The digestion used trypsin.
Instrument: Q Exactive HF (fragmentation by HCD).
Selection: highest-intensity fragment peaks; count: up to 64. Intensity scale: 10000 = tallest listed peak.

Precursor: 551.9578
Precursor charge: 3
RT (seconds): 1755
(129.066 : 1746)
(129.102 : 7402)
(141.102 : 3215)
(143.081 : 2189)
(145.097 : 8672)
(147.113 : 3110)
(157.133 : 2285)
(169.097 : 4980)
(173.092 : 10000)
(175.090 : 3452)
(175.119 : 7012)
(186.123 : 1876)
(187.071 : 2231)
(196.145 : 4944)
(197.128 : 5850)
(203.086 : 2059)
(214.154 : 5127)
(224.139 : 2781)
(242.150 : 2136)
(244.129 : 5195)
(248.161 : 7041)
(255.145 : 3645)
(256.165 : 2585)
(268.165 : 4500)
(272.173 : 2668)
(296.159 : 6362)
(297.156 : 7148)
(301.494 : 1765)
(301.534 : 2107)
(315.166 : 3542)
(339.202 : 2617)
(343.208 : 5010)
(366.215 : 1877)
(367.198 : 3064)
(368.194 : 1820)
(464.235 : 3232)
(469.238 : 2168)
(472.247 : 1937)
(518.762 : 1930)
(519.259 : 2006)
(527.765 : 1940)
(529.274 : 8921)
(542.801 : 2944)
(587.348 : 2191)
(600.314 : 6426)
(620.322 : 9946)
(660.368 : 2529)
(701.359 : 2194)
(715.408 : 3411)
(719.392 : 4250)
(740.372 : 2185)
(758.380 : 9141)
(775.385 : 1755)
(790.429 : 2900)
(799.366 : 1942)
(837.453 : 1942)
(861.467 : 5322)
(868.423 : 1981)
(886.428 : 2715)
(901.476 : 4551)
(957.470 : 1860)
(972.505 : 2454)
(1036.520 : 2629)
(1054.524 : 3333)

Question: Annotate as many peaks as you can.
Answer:
- y1, 175.119
- y2, 272.173
- y3, 343.208
- y4, 472.247
- y5, 529.274
- y6, 600.314
- y7, 701.359
- y8, 758.380
- y9, 886.428
- y10, 957.470
- y11, 1054.524
- y11++, 527.765
- b2, 173.092
- b3, 244.129
- b4, 315.166
- y2-NH3, 255.145
- y8-H2O, 740.372
- y9-H2O, 868.423
- y11-H2O, 1036.520
- y11-H2O++, 518.762
- y11-NH3++, 519.259
- b4-H2O, 297.156
- a2, 145.097
- int. AG, 129.066
- int. AP-CO, 141.102
- int. AA, 143.081
- int. AP, 169.097
- int. GE, 187.071
- int. AAL, 256.165
- int. APAQ, 368.194

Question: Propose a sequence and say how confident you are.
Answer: TAAALTAPAQGTAGEAPR
Certainty: 99%
Competing matches: none in contention

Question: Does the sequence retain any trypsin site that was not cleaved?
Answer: No site was missed.

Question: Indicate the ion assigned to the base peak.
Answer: m/z 173.092 = b2; the first 2 residues (TA), charge 1+.

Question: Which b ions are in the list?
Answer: b2, b3 and b4.

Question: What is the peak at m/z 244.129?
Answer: For m/z 244.129, the assignment is b3: the first 3 residues (TAA), charge 1+.